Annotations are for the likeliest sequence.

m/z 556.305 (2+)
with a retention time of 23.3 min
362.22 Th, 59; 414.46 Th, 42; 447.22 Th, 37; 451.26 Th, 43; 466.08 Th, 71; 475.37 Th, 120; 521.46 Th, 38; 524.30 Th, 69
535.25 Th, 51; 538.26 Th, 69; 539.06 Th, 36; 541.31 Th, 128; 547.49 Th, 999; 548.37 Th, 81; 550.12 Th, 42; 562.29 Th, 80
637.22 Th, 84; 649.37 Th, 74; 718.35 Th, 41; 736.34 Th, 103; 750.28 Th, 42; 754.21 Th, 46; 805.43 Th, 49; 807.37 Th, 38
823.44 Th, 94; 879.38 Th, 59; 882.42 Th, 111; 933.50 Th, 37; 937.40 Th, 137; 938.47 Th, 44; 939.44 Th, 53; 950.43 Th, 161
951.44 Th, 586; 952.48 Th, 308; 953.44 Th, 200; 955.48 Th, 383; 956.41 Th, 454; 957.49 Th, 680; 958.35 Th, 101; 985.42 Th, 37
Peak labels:
| m/z | ion |
|---|---|
| 362.22 | b(1) |
| 447.22 | a(2) |
| 475.37 | b(2) |
| 547.49 | p-H2O^2+ |
| 562.29 | b(3) |
| 637.22 | y(6) |
| 649.37 | b(4) |
| 718.35 | b(5)-H2O |
| 736.34 | b(5) |
| 750.28 | y(7) |
| 805.43 | b(6)-H2O |
| 823.44 | b(6) |
| 937.40 | b(7) |
| 938.47 | b(7) iso1 |
Assignment: (tmtpro)-GLSSSSNR (99%)
PTMs: a TMTpro tag on the N-terminus
Molecular formula: C38[13C]7H79N13[15N]2O17
Intensity explained: 33%
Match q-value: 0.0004
Observed mass: 1110.595 Da
Order not fixed by the main ion series: none

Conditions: The sample derives from Homo sapiens. Conditions of this sample: strain: neuroblastoma cell line expressing inducible ALK-BirA*; material: cells; extract: streptavidin pull-down of biotinylated proteins. The peptides result from digestion with trypsin. Mass spectrometer: Orbitrap Fusion Lumos. Fragmentation method: CID. Fragment m/z values are accurate only to about 0.5.